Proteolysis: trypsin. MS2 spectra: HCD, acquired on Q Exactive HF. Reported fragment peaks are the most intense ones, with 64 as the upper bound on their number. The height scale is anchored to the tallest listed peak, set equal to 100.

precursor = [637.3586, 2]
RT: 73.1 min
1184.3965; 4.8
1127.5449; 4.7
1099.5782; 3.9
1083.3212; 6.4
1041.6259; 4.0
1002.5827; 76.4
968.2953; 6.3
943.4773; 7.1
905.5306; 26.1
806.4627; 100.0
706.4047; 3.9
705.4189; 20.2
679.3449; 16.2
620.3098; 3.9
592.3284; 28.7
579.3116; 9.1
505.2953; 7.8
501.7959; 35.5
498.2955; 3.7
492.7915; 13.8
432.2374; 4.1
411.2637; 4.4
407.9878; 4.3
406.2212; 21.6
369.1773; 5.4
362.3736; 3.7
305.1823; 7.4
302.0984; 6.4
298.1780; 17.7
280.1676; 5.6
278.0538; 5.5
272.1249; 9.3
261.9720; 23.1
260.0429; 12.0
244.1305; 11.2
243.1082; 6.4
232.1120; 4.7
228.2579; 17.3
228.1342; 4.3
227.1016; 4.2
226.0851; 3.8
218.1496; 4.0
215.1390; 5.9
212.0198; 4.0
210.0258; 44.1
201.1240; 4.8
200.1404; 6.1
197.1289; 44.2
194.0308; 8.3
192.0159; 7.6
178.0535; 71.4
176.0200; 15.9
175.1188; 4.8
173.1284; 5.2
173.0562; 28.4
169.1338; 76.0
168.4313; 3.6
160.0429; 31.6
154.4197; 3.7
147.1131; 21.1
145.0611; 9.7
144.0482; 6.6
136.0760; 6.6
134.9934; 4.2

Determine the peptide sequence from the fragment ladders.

For precursor m/z 637.3586 and charge 2+: neutral mass 1272.703 Da.

Starting from water plus a proton (19.018), the y series reads from the C-terminus:
y1 147.1131: +128.0953 = K
y2 218.1496: +71.0365 = A
y3 305.1823: +87.0327 = S
y5 505.2953: +200.1130 = possibly L/I + S, or T + V (order not shown)
y6 592.3284: +87.0331 = S
y7 705.4189: +113.0905 = L/I
y8 806.4627: +101.0438 = T
y9 905.5306: +99.0679 = V
y10 1002.5827: +97.0521 = P
MH+ - last y ion: 271.13 = possibly D + R (order not shown)

Series: b; read from: N-terminus; start: a proton (1.007):
b2 173.0562: +172.0489 = possibly D + G (order not shown)
b3 272.1249: +99.0687 = V
b4 369.1773: +97.0524 = P

These singly charged ions give only part of the sequence: {172.0489}VPVTLS{200.1130}SAK. L = Leu or Ile.

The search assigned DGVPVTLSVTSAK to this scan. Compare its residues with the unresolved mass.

Gap 172.0489 -> DG (172.048)
Gap 200.1130 -> VT (200.116)
Whole peptide: calculated 1272.693 Da, measured 1272.703.

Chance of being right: 0.90
Peaks accounted for:
806.4627  y8
1002.5827  y10
169.1338  internal VP-CO
197.1289  internal VP
501.7959  y10²⁺
592.3284  y6
173.0562  b2
905.5306  y9
147.1131  y1
705.4189  y7
298.1780  internal PVT
492.7915  y10-H2O²⁺
244.1305  a3
145.0611  a2
272.1249  b3
505.2953  y5
305.1823  y3
200.1404  y2-H2O
215.1390  internal TL
280.1676  internal PVT-H2O
369.1773  b4
201.1240  y2-NH3
411.2637  internal PVTL
218.1496  y2
498.2955  internal PVTLS